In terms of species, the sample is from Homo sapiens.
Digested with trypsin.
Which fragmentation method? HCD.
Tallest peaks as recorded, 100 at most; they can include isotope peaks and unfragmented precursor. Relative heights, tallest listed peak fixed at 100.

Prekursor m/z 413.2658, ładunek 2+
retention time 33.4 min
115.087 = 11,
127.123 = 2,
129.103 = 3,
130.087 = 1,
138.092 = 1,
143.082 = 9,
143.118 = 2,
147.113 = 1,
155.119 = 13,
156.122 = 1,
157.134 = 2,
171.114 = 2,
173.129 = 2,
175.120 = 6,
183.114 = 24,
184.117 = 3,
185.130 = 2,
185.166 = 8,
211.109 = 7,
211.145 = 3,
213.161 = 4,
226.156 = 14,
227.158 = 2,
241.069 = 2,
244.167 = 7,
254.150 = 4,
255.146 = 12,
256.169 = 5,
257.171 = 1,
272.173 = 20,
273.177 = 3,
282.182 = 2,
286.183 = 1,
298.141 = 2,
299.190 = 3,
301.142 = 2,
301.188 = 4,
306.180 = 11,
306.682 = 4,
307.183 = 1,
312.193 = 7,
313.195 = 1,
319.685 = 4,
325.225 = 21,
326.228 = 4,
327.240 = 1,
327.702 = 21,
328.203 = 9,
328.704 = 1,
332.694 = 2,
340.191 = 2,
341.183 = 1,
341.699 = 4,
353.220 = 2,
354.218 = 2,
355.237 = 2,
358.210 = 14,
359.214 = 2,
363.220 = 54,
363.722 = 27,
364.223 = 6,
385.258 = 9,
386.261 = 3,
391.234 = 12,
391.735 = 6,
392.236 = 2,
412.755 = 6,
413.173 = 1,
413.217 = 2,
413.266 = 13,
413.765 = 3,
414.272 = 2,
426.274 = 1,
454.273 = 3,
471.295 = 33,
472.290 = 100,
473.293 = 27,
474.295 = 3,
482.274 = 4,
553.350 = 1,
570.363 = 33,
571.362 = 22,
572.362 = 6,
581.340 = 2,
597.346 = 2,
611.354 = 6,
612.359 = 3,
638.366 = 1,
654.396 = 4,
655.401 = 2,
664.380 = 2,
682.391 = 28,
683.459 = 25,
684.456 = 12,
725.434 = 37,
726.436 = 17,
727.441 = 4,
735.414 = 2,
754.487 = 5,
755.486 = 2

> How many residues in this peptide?
Peptide length = 9 residues.

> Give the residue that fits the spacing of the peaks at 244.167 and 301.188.
The observed gap, 57.021, agrees with the residue mass of glycine (G), 57.021.

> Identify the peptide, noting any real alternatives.
AALVLGGPK [confident, 99%]

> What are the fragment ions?
a2 (115.09), y1-18 (129.10), y1-17 (130.09), b2 (143.08), y1 (147.11), y2-18 (226.16), y2-18+i (227.16), y2 (244.17), b3 (256.17), b3+i (257.17), y3 (301.19), a4 (327.24), y4-17 (341.18), b4 (355.24), y4 (358.21), y4+i (359.21), parent(2+) (413.27), parent(2+)+i (413.77), y5-17 (454.27), y5 (471.30), y6 (570.36), y6+i (571.36), y6+2i (572.36), y8 (754.49), y8+i (755.49)

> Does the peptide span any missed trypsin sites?
No missed sites.

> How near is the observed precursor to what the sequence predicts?
Using the theoretical m/z of 413.2633, one obtains an error of +6.1 ppm.